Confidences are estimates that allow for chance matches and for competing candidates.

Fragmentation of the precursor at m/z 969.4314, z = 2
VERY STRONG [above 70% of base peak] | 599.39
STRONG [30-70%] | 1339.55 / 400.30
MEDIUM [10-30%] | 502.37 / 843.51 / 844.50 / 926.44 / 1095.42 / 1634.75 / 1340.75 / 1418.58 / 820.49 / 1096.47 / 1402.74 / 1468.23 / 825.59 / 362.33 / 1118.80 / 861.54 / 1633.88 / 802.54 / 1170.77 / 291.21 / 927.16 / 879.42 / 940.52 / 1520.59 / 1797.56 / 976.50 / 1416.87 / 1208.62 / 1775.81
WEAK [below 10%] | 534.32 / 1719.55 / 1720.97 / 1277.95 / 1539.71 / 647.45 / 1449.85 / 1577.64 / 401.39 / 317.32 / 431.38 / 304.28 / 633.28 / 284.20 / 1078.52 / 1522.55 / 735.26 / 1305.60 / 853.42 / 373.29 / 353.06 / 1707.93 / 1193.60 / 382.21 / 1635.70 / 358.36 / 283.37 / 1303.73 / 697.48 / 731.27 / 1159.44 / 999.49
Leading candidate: [iTRAQ8plex]-GGTGGGEC[Carbamidomethyl]DEDGAAPAGR
ID confidence: 0.90
Mods: an iTRAQ 8-plex tag on the N-terminus and carbamidomethylation on C8
Molecular formula: C68[13C]7H120N25[15N]O32S
Precursor error: -0.3 ppm
Intensity explained: 45%
Protein: RCG29101 (Fam241a, A6HVM7)
Location: 10-27
Measured neutral mass: 1936.848 Da
Order taken from the database: G2-T3, G4-E7, C8-D9, E10-D11, G12-A14, A16-R18
Peak identities: 400.30 -> y4; 599.39 -> y7; 843.51 -> y9; 1418.58 -> y15; 362.33 -> b1; 820.49 -> b7; 1095.42 -> b9; 1339.55 -> b11; 1635.70 -> b15; 382.21 -> y4-H2O; 697.48 -> y8-NH3; 940.52 -> y10-H2O; 502.37 -> b3-H2O; 802.54 -> b7-H2O; 1078.52 -> b9-NH3; 1520.59 -> b14-H2O; 1096.47 -> b9 isotope

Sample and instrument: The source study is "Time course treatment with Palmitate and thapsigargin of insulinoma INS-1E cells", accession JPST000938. This sample is of Rattus rattus origin. Recorded for this sample: material: INS-1E insulinoma cells; strain: INS-1E. Enzymatic digestion was performed using trypsin. Fragment spectra were generated by CID and measured on LTQ Orbitrap Velos. Expect fragment mass errors of up to 0.5 m/z.